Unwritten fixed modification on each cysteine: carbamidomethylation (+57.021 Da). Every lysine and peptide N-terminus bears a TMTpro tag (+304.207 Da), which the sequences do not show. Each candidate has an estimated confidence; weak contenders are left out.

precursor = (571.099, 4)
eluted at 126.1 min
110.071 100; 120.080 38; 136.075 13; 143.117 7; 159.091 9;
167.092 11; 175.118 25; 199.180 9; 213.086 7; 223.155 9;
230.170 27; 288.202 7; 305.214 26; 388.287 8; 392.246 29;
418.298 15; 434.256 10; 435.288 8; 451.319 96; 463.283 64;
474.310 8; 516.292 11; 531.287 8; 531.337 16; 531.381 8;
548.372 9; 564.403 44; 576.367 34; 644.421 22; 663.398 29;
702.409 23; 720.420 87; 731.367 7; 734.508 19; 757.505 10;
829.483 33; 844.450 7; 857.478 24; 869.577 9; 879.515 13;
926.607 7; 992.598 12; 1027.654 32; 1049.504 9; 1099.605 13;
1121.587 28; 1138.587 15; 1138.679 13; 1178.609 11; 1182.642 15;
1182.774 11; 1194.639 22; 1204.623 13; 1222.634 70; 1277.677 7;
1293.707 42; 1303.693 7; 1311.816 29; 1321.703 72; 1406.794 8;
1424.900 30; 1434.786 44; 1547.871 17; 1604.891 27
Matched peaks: 451.319 (y1 +K), 564.403 (y2 +L), 734.508 (y4 +GL), 1311.816 (y9), 1424.900 (y10 +L), 392.246 (b1 +S), 463.283 (b2 +A), 576.367 (b3 +L), 663.398 (b4 +S), 720.420 (b5 +G), 857.478 (b6 +H), 1121.587 (b8 +LE[Cation:Na]), 1222.634 (b9 +T), 1321.703 (b10 +V), 1434.786 (b11 +I), 1547.871 (b12 +L), 1604.891 (b13 +G), 702.409 (b5-H2O), 1204.623 (b9-H2O), 1303.693 (b10-H2O), 435.288 (a2), 548.372 (a3), 829.483 (a6), 1194.639 (a9), 1293.707 (a10), 1406.794 (a11), 110.071 (imm(H)), 305.214 (intact tag)
Likeliest peptide: SALSGHLETVILGLLK with a sodium ion in place of a proton (+21.982 Da); the site is not settled (probable)
Source protein: Annexin A2 (Anxa2, P07356); Residues: 89-104; Organism: Mus musculus

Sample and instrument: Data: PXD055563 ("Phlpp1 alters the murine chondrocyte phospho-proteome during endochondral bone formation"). The origin of the sample is Mus musculus. Experimental condition: material: chondrocytes; extract: total protein (unenriched); fraction: 02. The proteins had been digested by trypsin. Measured on Orbitrap Fusion Lumos.